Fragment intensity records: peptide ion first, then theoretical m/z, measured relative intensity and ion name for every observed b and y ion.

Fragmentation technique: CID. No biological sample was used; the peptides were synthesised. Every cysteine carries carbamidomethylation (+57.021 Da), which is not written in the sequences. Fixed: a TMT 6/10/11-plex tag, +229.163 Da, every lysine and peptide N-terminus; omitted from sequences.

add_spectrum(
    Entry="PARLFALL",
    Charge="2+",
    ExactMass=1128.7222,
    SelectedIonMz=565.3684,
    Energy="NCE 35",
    peak_list=[(499.82,100,"b7^2"),(443.28,48,"b6^2"),(885.55,17,"b6"),(407.76,11,"b5^2"),(998.63,7,"b7"),(245.19,6,"y2"),(554.36,5,"b3"),(814.51,4,"b5"),(463.29,3,"y4"),(803.51,3,"y7"),(334.23,2,"b4^2"),(398.26,2,"b2"),(732.48,2,"y6"),(667.45,1,"b4")]
)

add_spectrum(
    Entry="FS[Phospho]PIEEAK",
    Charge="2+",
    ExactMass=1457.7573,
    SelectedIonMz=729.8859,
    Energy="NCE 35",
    peak_list=[(915.53,100,"y6"),(447.31,25,"y2"),(376.28,15,"y1"),(544.24,15,"b2"),(576.36,12,"y3"),(705.40,12,"y4"),(541.77,8,"y7^2"),(377.24,7,"b1"),(883.42,7,"b5"),(1012.46,6,"b6"),(754.37,3,"b4"),(1082.53,3,"y7"),(1083.50,3,"b7"),(458.27,2,"y6^2"),(641.29,2,"b3"),(818.48,2,"y5")]
)

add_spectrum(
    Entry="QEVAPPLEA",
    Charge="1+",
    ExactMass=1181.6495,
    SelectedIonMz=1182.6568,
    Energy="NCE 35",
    peak_list=[(657.38,100,"b4"),(586.34,46,"b3"),(1093.61,39,"b8"),(487.27,30,"b2"),(526.29,27,"y5"),(964.57,13,"b7"),(754.43,7,"b5"),(358.23,5,"b1"),(597.32,1,"y6")]
)

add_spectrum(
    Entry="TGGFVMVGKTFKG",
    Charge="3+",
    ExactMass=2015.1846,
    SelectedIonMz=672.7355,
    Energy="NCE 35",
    peak_list=[(843.49,100,"y12^2"),(921.51,76,"b7"),(548.35,62,"y6^2"),(597.88,46,"y7^2"),(592.33,41,"b4"),(822.44,41,"b6"),(691.40,35,"b5"),(1095.69,32,"y6"),(580.37,31,"y3"),(681.41,30,"y4"),(718.92,30,"b10^2"),(712.94,24,"y9^2"),(786.47,23,"y10^2"),(792.45,21,"b11^2"),(814.98,21,"y11^2"),(519.84,17,"y5^2"),(433.30,15,"y2"),(978.53,11,"b8"),(331.22,8,"b1"),(445.26,8,"b3"),(1194.76,8,"y7"),(388.24,7,"b2"),(1038.67,7,"y5"),(1325.80,7,"y8"),(341.21,3,"y4^2"),(1424.87,3,"y9"),(971.08,1,"b12^2")]
)